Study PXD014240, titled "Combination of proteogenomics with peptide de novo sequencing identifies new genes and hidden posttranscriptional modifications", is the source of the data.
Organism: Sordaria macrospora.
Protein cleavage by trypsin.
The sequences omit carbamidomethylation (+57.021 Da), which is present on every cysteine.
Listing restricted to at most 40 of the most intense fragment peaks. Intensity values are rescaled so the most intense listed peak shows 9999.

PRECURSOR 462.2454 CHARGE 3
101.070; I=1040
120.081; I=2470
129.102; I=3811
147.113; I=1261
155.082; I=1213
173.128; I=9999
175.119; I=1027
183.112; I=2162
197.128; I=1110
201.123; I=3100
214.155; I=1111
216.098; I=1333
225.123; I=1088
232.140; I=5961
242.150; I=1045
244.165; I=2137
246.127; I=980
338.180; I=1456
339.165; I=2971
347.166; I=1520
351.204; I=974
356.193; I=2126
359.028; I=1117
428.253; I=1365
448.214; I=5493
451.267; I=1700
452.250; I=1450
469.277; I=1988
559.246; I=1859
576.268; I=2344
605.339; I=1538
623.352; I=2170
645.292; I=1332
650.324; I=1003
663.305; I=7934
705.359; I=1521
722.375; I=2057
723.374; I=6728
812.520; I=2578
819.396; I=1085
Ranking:
* QINLPGVSQTDGR (confidence 99%)
Elemental formula: C57H97N19O21
Theoretical neutral mass: 1383.7106 Da
Mass error: +2.7 ppm
Explained intensity: 53%
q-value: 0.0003
Source protein: UBC core domain-containing protein (SMACR_03355, A0A8S8ZEU0)
Position in protein: 160-172
Peptide ends: one end was not made by the enzyme
Residues the ladder does not order: Q1-I2
Labelled peaks:
101.070; I=1040 "a1"
120.081; I=2470 "?"
129.102; I=3811 "?"
147.113; I=1261 "?"
155.082; I=1213 "internal-PG"
173.128; I=9999 "?"
175.119; I=1027 "y1"
183.112; I=2162 "?"
197.128; I=1110 "?"
201.123; I=3100 "?"
214.155; I=1111 "a2"
216.098; I=1333 "y4-17^2"
225.123; I=1088 "b2-17"
232.140; I=5961 "y2"
242.150; I=1045 "b2"
244.165; I=2137 "?"
246.127; I=980 "?"
338.180; I=1456 "b3-18"
339.165; I=2971 "b3-17"
347.166; I=1520 "y3"
351.204; I=974 "?"
356.193; I=2126 "b3"
359.028; I=1117 "?"
428.253; I=1365 "?"
448.214; I=5493 "y4"
451.267; I=1700 "b4-18"
452.250; I=1450 "b4-17"
469.277; I=1988 "b4"
559.246; I=1859 "y5-17"
576.268; I=2344 "y5"
605.339; I=1538 "b6-18"
623.352; I=2170 "b6"
645.292; I=1332 "y6-18"
650.324; I=1003 "?"
663.305; I=7934 "y6"
705.359; I=1521 "?"
722.375; I=2057 "?"
723.374; I=6728 "?"
812.520; I=2578 "?"
819.396; I=1085 "y8"